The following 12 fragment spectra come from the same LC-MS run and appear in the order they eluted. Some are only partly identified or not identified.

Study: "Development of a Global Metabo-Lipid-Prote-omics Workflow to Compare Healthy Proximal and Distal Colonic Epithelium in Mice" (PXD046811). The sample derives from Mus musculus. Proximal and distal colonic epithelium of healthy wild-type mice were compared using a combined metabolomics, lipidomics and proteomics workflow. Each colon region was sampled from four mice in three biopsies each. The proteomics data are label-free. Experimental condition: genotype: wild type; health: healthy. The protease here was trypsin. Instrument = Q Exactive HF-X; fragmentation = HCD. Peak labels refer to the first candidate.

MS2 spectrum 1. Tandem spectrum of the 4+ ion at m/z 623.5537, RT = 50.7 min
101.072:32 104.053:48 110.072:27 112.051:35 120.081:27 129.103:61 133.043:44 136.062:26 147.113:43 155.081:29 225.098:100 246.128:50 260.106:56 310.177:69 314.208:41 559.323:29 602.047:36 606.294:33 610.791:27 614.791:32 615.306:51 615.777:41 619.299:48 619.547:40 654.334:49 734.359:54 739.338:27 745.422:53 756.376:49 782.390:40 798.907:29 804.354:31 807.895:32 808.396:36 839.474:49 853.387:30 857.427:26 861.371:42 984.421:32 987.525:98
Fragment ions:
y6 654.334
y7 782.390
y20^3 756.376
b2 225.098
parent-NH3^4 619.299
Q immonium 101.072
H immonium 110.072
parent-NH3^4 iso1 619.547
Potential peptides: {"SHGELSEERDILSQQQGDHVAR": "tentative"}

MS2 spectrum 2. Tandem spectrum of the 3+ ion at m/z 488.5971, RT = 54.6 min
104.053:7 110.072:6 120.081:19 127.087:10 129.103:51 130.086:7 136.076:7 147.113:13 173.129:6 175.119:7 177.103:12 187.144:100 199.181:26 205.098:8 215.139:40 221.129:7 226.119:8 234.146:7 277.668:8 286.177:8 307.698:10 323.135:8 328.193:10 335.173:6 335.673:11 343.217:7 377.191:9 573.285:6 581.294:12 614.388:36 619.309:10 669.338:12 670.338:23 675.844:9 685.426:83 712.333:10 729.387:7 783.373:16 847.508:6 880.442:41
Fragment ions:
y1 147.113
y2 234.146
y8 880.442
y11^2 619.309
y12^2 675.844
y1-H2O 129.103
y1-NH3 130.086
a2 199.181
F immonium 120.081
Potential peptides: {"IIDNKPSIDSFSK": "confident"}
Formula: C65H106N16O22
Calculated monoisotopic mass: 1462.7668 Da
Cleavages seen: 5 of 12
Taxon: Mus musculus

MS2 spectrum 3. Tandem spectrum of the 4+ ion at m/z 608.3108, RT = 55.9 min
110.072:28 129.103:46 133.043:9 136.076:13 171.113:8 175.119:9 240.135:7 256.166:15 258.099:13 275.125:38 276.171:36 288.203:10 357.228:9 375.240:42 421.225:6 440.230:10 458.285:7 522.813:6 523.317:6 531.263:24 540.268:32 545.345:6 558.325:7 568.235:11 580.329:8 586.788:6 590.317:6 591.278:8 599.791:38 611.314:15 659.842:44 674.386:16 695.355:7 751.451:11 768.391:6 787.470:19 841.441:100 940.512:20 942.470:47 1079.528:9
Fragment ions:
y6 751.451
y11^2 611.314
y12^2 659.842
y12^3 440.230
y13^2 695.355
b6 768.391
y1-H2O 129.103
H immonium 110.072
C(cam) immonium 133.043
Y immonium 136.076
Potential peptides: {"IKYYAELC[+57.0215]APPGNSDPEHLKK": "fairly confident"}
Formula: C109H168N28O33S
Calculated monoisotopic mass: 2429.2049 Da
Cleavages seen: 5 of 20
Taxon: Mus musculus

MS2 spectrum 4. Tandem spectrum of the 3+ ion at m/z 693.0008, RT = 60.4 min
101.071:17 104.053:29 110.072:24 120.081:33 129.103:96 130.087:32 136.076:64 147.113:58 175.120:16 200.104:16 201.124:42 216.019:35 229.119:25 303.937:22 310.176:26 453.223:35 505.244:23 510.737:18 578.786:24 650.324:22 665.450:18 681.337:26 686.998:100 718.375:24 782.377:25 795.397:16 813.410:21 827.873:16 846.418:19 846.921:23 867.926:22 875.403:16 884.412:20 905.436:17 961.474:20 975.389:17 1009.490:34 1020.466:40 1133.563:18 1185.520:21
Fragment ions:
y1 147.113
y2 310.176
y7 905.436
y7^2 453.223
y8 1020.466
y8^2 510.737
y13^2 782.377
y14^2 846.418
b8 813.410
b15^2 827.873
b16^2 884.412
y1-H2O 129.103
y1-NH3 130.087
b8-H2O 795.397
b16-H2O^2 875.403
parent-H2O^3 686.998
int AQ 200.104
int LD-CO 201.124
int LD 229.119
Q immonium 101.071
M immonium 104.053
H immonium 110.072
Y immonium 136.076
y14^2 iso1 846.921
Potential peptides: {"EGAQKEGLMLDSHEELYK": "confident"}
Formula: C89H141N23O32S
Calculated monoisotopic mass: 2075.9834 Da
Cleavages seen: 8 of 17
Taxon: Mus musculus

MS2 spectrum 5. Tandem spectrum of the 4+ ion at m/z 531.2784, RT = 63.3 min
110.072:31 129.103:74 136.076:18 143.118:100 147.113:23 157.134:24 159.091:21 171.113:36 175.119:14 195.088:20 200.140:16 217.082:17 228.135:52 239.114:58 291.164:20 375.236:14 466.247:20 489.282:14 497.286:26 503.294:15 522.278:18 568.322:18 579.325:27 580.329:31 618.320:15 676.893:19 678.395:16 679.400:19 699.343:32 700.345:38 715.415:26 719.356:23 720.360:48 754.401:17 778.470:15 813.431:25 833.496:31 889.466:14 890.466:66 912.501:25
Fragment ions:
y1 147.113
y5 568.322
y6 754.401
y1-H2O 129.103
H immonium 110.072
W immonium 159.091
Potential peptides: {"KVHMITENINTSWGNIHK": "tentative"}

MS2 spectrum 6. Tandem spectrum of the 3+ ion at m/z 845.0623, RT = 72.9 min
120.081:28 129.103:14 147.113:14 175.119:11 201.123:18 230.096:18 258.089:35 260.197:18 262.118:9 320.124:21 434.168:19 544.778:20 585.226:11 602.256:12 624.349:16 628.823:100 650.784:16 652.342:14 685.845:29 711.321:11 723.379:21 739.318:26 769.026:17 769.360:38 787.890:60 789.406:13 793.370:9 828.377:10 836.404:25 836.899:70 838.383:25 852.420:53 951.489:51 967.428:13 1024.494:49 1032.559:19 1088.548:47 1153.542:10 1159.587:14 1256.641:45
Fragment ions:
y1 147.113
y19^2 1024.494
y21^3 769.026
y1-H2O 129.103
y16-NH3^2 852.420
a2 201.123
F immonium 120.081
y21^3 iso1 769.360
Potential peptides: {"DLPC[+57.0215]PETC[+57.0215]ALEGGSHITTFDGKK": "tentative"}
Probable co-eluting peptide: DGFNPAHVEAGLYGSR/2 at m/z 845.40, with y1 175.119, b3 320.124, b4 434.168, b6 602.256, y6 652.342, y7 723.379, b7 739.318, b8 838.383, y9 951.489, b9 967.428, y10 1088.548, y11 1159.587, y12 1256.641

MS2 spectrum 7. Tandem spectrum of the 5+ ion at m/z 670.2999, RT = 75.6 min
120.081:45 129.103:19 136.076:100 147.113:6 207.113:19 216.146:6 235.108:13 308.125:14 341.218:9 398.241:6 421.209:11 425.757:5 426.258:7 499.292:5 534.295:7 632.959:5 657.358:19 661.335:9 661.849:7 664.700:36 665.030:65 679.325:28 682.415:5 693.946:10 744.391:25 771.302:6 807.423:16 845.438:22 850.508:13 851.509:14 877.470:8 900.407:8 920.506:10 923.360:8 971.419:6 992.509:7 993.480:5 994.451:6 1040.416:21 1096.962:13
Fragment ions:
y1 147.113
y3 341.218
y4 398.241
y5 499.292
y7 657.358
y8 744.391
y9 845.438
y10 992.509
b2 235.108
b18^2 1040.416
b18^3 693.946
b19^2 1096.962
y1-H2O 129.103
a2 207.113
F immonium 120.081
Y immonium 136.076
Potential peptides: {"YASDSHTC[+57.0215]VDTKHDEMMAIYFTSGTTGPPK": "fairly confident"}
Formula: C143H215N37O50S3
Calculated monoisotopic mass: 3346.4581 Da
Cleavages seen: 11 of 29
Taxon: Mus musculus
Probable co-eluting peptide: SGYLLKPEFMR/2 at m/z 670.86, with b3 308.125, b4 421.209, b5 534.295, y5 679.325, y6 807.423, y7 920.506

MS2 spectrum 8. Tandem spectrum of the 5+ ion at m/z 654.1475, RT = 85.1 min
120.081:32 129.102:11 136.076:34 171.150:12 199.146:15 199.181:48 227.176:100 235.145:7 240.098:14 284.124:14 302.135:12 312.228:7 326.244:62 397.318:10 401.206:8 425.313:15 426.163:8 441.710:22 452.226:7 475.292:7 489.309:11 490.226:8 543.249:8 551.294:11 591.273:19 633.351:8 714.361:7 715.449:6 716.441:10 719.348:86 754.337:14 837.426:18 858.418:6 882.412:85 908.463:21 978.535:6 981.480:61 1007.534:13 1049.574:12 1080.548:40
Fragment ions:
y4 490.226
y5 591.273
y6 754.337
y9^2 543.249
b13^3 475.292
F immonium 120.081
Y immonium 136.076
Potential peptides: {"LKETAESVLKKPVVDC[+57.0215]VVSVPSFYTDAER": "tentative"}

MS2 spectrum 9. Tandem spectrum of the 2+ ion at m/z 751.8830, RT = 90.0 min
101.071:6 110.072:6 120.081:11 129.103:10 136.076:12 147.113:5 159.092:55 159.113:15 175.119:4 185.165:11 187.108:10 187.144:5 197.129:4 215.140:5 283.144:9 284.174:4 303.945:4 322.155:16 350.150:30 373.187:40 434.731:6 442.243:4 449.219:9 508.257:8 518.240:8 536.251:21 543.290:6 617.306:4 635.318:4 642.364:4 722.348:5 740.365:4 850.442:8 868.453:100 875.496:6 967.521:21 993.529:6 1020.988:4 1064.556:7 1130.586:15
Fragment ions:
y1 147.113
y9 993.529
y10 1064.556
y1-H2O 129.103
a2 283.144
Q immonium 101.071
F immonium 120.081
Y immonium 136.076
Potential peptides: {"FYQAGLEELSFAK": "fairly confident"}
Formula: C71H103N15O21
Calculated monoisotopic mass: 1501.7453 Da
Cleavages seen: 3 of 12
Taxon: Mus musculus

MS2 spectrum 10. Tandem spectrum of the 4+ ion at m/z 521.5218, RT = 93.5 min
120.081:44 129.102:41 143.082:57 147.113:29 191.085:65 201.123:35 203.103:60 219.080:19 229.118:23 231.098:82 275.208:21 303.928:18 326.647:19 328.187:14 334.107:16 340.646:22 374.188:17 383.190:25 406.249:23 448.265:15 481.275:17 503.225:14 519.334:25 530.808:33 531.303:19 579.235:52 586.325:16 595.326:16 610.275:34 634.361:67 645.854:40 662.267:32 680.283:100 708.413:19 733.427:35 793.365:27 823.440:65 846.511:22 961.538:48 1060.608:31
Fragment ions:
y1 147.113
y2 275.208
y3 406.249
y4 519.334
y5 634.361
y6 733.427
y7 846.511
y8 961.538
y8^2 481.275
y9 1060.608
y9^2 530.808
y10^2 595.326
y11^2 645.854
b4 579.235
b5 680.283
b5^2 340.646
b6 793.365
y1-H2O 129.102
y10-H2O^2 586.325
b5-H2O 662.267
b8-H2O^2 503.225
b10-H2O^2 610.275
int EV-CO 201.123
int TE-CO 203.103
int EV 229.118
int TE 231.098
int VDL 328.187
F immonium 120.081
Potential peptides: {"FRC[+57.0215]DTLTEVDLVDLMKK": "confident"}
Formula: C90H151N23O29S2
Calculated monoisotopic mass: 2082.0489 Da
Cleavages seen: 13 of 16
Taxon: Mus musculus

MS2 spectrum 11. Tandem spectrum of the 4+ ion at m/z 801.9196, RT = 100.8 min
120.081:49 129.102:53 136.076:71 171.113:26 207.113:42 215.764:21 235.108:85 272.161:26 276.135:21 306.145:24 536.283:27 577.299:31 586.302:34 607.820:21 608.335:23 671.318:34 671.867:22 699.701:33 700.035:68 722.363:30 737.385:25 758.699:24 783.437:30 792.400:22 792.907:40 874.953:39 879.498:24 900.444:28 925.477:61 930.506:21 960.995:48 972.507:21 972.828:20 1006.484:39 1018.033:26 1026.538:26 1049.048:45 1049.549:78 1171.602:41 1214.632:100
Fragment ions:
y5 536.283
y6 722.363
y12 1214.632
y12^2 607.820
y13^2 671.867
y14^2 737.385
y16^2 874.953
y17^2 925.477
y18^2 960.995
b2 171.113
b3 272.161
b9 879.498
b11 1171.602
b11^2 586.302
y1-H2O 129.102
y15-NH3^2 792.907
b11-H2O^2 577.299
int FQ 276.135
F immonium 120.081
Y immonium 136.076
Potential peptides: {"IGTPPKEGVYELATFQMKPGGPALWGNAFK": "fairly confident"}
Formula: C150H226N36O40S
Calculated monoisotopic mass: 3203.6478 Da
Cleavages seen: 12 of 29
Taxon: Mus musculus

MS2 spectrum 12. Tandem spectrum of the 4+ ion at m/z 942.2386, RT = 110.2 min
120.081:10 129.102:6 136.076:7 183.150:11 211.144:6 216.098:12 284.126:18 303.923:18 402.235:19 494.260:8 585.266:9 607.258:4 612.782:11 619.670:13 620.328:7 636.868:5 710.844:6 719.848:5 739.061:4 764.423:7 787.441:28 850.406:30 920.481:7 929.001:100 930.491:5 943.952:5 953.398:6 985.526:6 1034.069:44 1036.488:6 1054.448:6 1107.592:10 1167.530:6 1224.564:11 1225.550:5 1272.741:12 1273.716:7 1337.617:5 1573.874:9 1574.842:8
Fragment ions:
y4 402.235
y7 764.423
y12 1272.741
y12^2 636.868
y15 1573.874
y15^2 787.441
y18^2 929.001
y18^3 619.670
y20^2 1034.069
y21^2 1107.592
b2 216.098
b8 953.398
b9 1054.448
b10 1167.530
b11 1224.564
b11^2 612.782
b13^2 719.848
b15^2 850.406
y1-H2O 129.102
y18-NH3^2 920.481
b13-H2O^2 710.844
int PI-CO 183.150
int PI 211.144
int PGE 284.126
int PIPGE 494.260
int PGEPGF 585.266
F immonium 120.081
Y immonium 136.076
Potential peptides: {"SQGEKEMYTLGITNFPIPGEPGFPLNAIYAKPASK": "fairly confident"}
Formula: C173H265N41O51S
Calculated monoisotopic mass: 3764.9124 Da
Cleavages seen: 13 of 34
Taxon: Mus musculus